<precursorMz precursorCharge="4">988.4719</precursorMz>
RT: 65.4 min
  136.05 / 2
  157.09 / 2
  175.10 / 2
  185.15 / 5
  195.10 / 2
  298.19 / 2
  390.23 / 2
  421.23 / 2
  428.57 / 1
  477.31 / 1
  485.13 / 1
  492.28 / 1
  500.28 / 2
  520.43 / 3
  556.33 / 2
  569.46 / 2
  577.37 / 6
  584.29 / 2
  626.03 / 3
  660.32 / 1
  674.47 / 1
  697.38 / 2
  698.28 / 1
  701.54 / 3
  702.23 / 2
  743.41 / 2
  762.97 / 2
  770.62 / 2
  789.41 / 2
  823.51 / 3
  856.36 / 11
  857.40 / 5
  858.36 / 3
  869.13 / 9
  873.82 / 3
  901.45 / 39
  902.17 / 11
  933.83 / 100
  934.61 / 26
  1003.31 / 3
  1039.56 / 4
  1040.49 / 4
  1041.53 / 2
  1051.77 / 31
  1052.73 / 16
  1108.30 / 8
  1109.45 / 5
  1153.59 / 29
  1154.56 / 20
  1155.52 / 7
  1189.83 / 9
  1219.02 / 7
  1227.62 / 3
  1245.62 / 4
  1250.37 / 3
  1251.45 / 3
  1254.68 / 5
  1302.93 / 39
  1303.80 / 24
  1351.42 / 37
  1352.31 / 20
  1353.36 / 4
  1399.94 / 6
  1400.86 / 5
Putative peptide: LALPGHAESYNPPPEYLPTEEERSAWMQQEPVER
P(correct): 90%
Elemental formula: C175H260N46O57S
Calculated monoisotopic mass: 3949.8581 Da
Mass error: +0.1 ppm
Bonds covered: 12 of 33
Protein match: Ribosome biogenesis protein BOP1 (Bop1, P97452)
Residues: 291-324
Protein's organism: Mus musculus
Precursor neutral mass: 3949.858 Da
Order not fixed by the main ion series: L1-A2, P4-E8, S9-Y10, P14-E15, Y16-L17, P18-E21, E22-E30, P31-E33
What each peak is: [(136.05, "immonium Y"), (175.10, "y1"), (185.15, "b2"), (298.19, "b3"), (500.28, "y4"), (520.43, "b10(2+)"), (577.37, "b11(2+)"), (626.03, "b12(2+)"), (701.54, "y17(3+)"), (789.41, "b8"), (823.51, "y13(2+)"), (869.13, "b16(2+) or y21(3+)"), (901.45, "y22(3+)"), (933.83, "y23(3+)"), (1039.56, "b10"), (1051.77, "y17(2+)"), (1108.30, "y18(2+) or b29(3+)"), (1153.59, "b11 or b21(2+)"), (1189.83, "y19(2+)"), (1302.93, "y21(2+)"), (1351.42, "y22(2+)"), (1399.94, "y23(2+)")]

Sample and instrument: Sampled organism(s): Mus musculus. Experimental condition: strain: TX1072 female embryonic stem cell line or derived clone; material: embryonic stem cell nuclear extract; extract: anti-FLAG immunoprecipitation, on-bead digest. Protease for the digest: trypsin. Instrument: Orbitrap Fusion; fragmentation: HCD. Low-resolution MS/MS; allow 0.5 m/z on fragment masses.